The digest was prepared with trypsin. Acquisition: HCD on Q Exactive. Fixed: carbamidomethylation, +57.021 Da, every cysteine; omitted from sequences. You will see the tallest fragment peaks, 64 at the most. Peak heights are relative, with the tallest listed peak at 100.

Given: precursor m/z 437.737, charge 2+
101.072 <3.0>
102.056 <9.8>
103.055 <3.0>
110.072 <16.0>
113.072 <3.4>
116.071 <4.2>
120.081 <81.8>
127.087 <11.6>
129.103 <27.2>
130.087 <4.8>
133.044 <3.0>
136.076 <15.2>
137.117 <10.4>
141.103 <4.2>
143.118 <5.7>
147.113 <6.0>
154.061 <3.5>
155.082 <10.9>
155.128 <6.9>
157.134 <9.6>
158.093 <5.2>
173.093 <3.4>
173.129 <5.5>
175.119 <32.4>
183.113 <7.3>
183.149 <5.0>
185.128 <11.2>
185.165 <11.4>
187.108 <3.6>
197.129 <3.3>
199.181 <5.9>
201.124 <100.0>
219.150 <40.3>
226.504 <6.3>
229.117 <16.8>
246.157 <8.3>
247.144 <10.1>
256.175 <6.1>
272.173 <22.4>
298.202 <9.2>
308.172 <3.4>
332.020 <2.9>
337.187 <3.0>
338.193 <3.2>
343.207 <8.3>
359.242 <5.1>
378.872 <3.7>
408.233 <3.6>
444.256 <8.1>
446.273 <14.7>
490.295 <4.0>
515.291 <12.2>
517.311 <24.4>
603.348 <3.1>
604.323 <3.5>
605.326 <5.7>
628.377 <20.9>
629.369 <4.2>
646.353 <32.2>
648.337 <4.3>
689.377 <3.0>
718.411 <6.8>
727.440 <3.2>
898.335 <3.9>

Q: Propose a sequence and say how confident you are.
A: DLEASIAR (99%)

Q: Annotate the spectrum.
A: 102.056 (E immonium); 158.093 (y1-NH3); 175.119 (y1); 201.124 (a2); 229.117 (b2); 246.157 (y2); 359.242 (y3); 446.273 (y4); 517.311 (y5); 646.353 (y6)

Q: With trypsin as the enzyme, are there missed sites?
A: No missed cleavages.

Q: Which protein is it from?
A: Cytoplasmic dynein 1 heavy chain 1 (DYNC1H1, Q14204, Homo sapiens), residues 3439 to 3446.

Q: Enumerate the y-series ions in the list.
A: y1, y2, y3, y4, y5 and y6.

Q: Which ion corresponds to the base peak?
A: m/z 201.124 corresponds to a2, i.e. the first 2 residues (DL), charge 1+, minus CO.